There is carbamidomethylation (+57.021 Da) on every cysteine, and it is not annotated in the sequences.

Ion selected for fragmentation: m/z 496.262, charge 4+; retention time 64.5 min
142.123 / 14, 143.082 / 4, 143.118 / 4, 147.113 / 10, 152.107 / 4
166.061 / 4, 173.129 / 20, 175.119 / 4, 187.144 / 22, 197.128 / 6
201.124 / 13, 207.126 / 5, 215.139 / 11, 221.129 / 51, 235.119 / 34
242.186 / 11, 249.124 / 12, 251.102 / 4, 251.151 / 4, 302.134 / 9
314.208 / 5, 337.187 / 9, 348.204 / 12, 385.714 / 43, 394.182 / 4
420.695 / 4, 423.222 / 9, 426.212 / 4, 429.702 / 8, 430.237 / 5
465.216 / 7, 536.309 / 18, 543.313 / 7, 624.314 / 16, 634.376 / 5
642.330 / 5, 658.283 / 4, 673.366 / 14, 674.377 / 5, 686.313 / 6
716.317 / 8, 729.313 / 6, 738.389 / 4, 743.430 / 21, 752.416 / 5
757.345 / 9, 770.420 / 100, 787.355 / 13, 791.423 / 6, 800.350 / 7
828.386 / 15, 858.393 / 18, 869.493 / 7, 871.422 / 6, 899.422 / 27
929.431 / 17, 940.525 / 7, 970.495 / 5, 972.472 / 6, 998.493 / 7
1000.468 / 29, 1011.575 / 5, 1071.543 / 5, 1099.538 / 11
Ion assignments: y1+ +K = 147.113 | y3+ +FE = 423.222 | y4+ +I = 536.309 | y5+ +H = 673.366 | y5++ = 337.187 | y6+ +P = 770.420 | y6++ = 385.714 | y7+ +V = 869.493 | y8+ +A = 940.525 | b2+ +IT = 215.139 | b3+ +V = 314.208 | y6-H2O+ = 752.416 | b2-H2O+ = 197.128 | a2+ = 187.144 | internal-PHI = 348.204 | internal-PHIFE = 624.314
Peptide call: ITVDRDEAAAAVPHIFEK (high)
Mods: none; Matched intensity: 38%; Backbone bonds with an ion: 9 of 17; Protein match: 4-hydroxy-3-methylbut-2-en-1-yl diphosphate synthase (flavodoxin) (ispG, A0A3G8MAC2); Observed mass: 1981.019 Da

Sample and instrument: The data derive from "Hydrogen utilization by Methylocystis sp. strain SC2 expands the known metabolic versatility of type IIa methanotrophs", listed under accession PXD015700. Material from Methylocystis hydrogenophila was analysed. Conditions of this sample: strain: SC2; material: cells. The enzyme used for digestion was trypsin. What were the spectra measured on? Q Exactive.